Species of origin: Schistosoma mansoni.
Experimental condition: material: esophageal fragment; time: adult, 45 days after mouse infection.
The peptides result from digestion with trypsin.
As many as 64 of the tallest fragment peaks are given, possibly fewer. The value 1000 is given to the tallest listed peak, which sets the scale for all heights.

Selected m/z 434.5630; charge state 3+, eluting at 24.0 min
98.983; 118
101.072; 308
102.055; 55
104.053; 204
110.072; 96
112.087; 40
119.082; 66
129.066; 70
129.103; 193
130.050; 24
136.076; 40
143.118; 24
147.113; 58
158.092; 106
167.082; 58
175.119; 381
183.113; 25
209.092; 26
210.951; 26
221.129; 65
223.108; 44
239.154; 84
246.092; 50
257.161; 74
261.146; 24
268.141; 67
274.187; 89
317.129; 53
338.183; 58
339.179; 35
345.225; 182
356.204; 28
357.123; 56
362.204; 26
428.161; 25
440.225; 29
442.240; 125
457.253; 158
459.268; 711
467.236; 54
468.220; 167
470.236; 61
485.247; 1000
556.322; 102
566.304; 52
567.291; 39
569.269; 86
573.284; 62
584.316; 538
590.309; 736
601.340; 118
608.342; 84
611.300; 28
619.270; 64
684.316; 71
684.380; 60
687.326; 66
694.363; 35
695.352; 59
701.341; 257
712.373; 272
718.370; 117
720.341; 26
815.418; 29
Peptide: QRAEVQMNAVR (0.99)
Modified residues: none
Elemental formula: C52H92N20O17S
Precursor mass error: +0.1 ppm
Explained intensity: 77%
Cleavages seen: 8 of 10
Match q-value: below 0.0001
Order not fixed by the main ion series: Q1-A3
Peak annotations:
175.119  y1+ +R
274.187  y2+ +V
345.225  y3+ +A
459.268  y4+ +N
590.309  y5+ +M
718.370  y6+ +Q
356.204  b3+ +QRA
485.247  b4+ +E
584.316  b5+ +V
712.373  b6+ +Q
158.092  y1-NH3+
257.161  y2-NH3+
442.240  y4-NH3+
573.284  y5-NH3+
701.341  y6-NH3+
268.141  b2-NH3+
339.179  b3-NH3+
467.236  b4-H2O+
468.220  b4-NH3+
566.304  b5-H2O+
567.291  b5-NH3+
694.363  b6-H2O+
695.352  b6-NH3+
101.072  a1+
457.253  a4+
556.322  a5+
684.380  a6+
246.092  MN internal
317.129  MNA internal
102.055  imm(E)
104.053  imm(M)
112.087  imm(R-NH3)